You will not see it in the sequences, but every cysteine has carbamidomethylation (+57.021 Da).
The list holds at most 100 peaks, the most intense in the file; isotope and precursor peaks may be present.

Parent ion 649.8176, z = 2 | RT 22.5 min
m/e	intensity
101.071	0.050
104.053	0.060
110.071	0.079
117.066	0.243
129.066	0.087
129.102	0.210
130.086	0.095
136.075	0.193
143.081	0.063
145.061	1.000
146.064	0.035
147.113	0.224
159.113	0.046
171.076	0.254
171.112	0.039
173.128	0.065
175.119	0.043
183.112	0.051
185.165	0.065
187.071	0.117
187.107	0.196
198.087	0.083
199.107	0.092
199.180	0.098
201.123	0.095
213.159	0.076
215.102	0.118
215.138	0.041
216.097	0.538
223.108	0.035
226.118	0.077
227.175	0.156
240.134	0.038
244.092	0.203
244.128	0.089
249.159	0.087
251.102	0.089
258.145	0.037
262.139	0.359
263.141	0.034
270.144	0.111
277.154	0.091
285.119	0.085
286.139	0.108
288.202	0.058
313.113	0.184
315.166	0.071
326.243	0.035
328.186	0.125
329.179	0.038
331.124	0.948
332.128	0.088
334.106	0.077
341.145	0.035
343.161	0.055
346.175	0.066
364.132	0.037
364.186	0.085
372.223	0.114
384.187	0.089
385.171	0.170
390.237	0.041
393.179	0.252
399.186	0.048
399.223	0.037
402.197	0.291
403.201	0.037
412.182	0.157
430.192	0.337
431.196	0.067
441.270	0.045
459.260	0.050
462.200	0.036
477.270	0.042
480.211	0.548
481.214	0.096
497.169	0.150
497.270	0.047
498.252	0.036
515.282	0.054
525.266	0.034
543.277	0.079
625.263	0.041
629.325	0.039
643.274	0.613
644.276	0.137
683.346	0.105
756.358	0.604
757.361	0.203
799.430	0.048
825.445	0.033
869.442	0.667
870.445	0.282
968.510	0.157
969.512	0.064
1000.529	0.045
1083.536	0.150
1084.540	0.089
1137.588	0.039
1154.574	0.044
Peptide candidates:
* SGADVIIYSMDK	0.99
Elemental formula: C56H91N13O20S
Theoretical neutral mass: 1297.6224 Da
Error: -1.4 ppm
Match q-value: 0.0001
Protein: Aminotransferase class V (TEPIRE1_1470, F4LUX8)
Residues: 280-291
Protein's organism: Tepidanaerobacter acetatoxydans
Observed mass: 1297.621 Da
Stretches of unproven order: S1-G2
Explained peaks: 101.07 internal-GA-CO, 104.05 immonium M, 117.07 a2, 129.07 internal-GA, 129.10 y1-H2O, 130.09 y1-NH3, 136.08 immonium Y, 145.06 b2, 146.06 b2 isotope, 147.11 y1, 185.17 internal-VI-CO, 187.07 internal-AD, 187.11 internal-DV-CO, 198.09 b3-H2O, 199.18 internal-II-CO, 213.16 internal-VI, 215.10 internal-DV, 216.10 b3, 223.11 internal-YS-CO, 227.18 internal-II, 244.09 internal-GAD, 244.13 y2-H2O, 249.16 internal-IY-CO, 251.10 internal-YS, 262.14 y2, 263.14 y2 isotope, 277.15 internal-IY, 286.14 internal-ADV, 313.11 b4-H2O, 326.24 internal-VII, 328.19 internal-DVI, 331.12 b4, 332.13 b4 isotope, 334.11 internal-SMD, 343.16 internal-GADV, 346.18 internal-IYS-H2O, 364.19 internal-IYS, 390.24 internal-IIY, 393.18 y3, 399.22 internal-ADVI, 402.20 a5, 403.20 a5 isotope, 412.18 b5-H2O, 430.19 b5, 431.20 b5 isotope, 441.27 internal-DVII, 462.20 y4-H2O, 477.27 internal-IIYS, 480.21 y4, 481.21 y4 isotope, 497.17 internal-YSMD, 525.27 b6-H2O, 543.28 b6, 625.26 y5-H2O, 643.27 y5, 644.28 y5 isotope, 756.36 y6, 757.36 y6 isotope, 869.44 y7, 870.45 y7 isotope, 968.51 y8, 969.51 y8 isotope, 1083.54 y9, 1084.54 y9 isotope, 1154.57 y10
Likely also present: LSVGSAIIAHGELVETPGAK (3+, m/z 650.36): 201.12 b2, 372.22 y4, 515.28 b6, 1000.53 y10, 1137.59 y11

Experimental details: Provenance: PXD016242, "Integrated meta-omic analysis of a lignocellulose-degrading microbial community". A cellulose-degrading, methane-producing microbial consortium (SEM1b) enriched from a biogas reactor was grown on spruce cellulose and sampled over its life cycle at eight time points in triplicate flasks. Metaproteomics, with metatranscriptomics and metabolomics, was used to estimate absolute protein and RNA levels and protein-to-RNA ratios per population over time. Recorded for this sample: organism: SEM1b microbial consortium (Ruminiclostridium thermocellum, Coprothermobacter proteolyticus, Methanothermobacter thermautotrophicus and others); material: cells from culture; medium: spruce cellulose medium; time: 18 h. Digestion: trypsin. Fragmentation was carried out by HCD, with Q Exactive as the instrument.